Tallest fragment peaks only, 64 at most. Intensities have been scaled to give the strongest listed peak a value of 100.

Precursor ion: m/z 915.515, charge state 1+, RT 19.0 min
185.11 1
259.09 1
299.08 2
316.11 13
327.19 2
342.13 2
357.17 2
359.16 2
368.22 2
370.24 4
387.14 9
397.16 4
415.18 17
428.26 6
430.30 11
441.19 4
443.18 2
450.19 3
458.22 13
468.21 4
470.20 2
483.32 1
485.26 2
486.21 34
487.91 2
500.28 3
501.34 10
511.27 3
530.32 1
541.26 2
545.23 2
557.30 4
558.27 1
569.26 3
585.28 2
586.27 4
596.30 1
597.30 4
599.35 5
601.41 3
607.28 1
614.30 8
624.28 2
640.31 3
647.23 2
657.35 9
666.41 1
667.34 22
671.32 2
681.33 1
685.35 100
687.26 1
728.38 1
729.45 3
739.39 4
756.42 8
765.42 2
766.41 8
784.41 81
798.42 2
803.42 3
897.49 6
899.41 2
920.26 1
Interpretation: GEEVAKAVL
Reliability: confident, 99%
Molecular formula: C40H70N10O14; Matched intensity: 77%; Bond coverage: 7 of 8; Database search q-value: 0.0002; Measured neutral mass: 914.508 Da; Residues whose order the peaks leave open: G1-E2
Annotated peaks:
ion	m/z
y4+	430.30
y5+	501.34
y7+	729.45
b3+	316.11
b4+	415.18
b5+	486.21
b6+	614.30
b7+	685.35
b8+	784.41
b4-H2O+	397.16
b5-H2O+	468.21
b6-H2O+	596.30
b7-H2O+	667.34
b8-H2O+	766.41
a5+	458.22
a7+	657.35
a8+	756.42
p-H2O+	897.49
EE internal	259.09
VAKA internal	370.24

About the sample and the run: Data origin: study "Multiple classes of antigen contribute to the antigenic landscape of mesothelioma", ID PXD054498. The analysed material came from Homo sapiens. The sample: material: pleural effusion cells; clinical group: epithelioid malignant pleural mesothelioma; extract: HLA class I peptides (W6/32 immunoprecipitation). A protease was not used on the sample before the peptides were measured. Spectra from Bruker Daltonics timsTOF series.